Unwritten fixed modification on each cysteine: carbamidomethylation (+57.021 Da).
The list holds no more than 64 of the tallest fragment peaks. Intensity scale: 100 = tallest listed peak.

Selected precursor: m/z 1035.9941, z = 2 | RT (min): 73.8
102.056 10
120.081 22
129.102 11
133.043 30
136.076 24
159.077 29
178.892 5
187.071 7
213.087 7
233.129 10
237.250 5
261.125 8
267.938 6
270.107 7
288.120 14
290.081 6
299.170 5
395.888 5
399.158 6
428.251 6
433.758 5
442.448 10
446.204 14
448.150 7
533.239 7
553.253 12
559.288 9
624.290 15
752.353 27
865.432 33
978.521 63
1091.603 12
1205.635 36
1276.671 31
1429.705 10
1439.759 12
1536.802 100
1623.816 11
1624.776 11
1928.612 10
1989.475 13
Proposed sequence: TGECSPYANIILQAACRF (0.99)
Modifications: only the fixed ones
Error: +3.6 ppm
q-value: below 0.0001
Protein: D-ribose pyranase (rbsD, A0AAE6IWC7)
Position in protein: 113-130
Measured neutral mass: 2069.974 Da
Peak labels:
ion	m/z
imm E	102.056
imm F	120.081
imm C(cam)	133.043
imm Y	136.076
b2+	159.077
GE internal	187.071
PY-CO internal	233.129
PY internal	261.125
b3-H2O+	270.107
b3+	288.120
EC internal	290.081
ANI internal	299.170
PYAN internal	446.204
b4+	448.150
y4+	553.253
PYANI internal	559.288
y5+	624.290
y6+	752.353
y7+	865.432
y8+	978.521
y9+	1091.603
y10+	1205.635
y11+	1276.671
b13-H2O+	1429.705
y12+	1439.759
y13+	1536.802
y14+	1623.816

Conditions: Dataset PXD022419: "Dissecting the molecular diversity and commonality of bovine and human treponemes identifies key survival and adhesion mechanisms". Sample details: material: cell pellet. The proteins were cleaved with trypsin. Acquisition instrument: Q Exactive.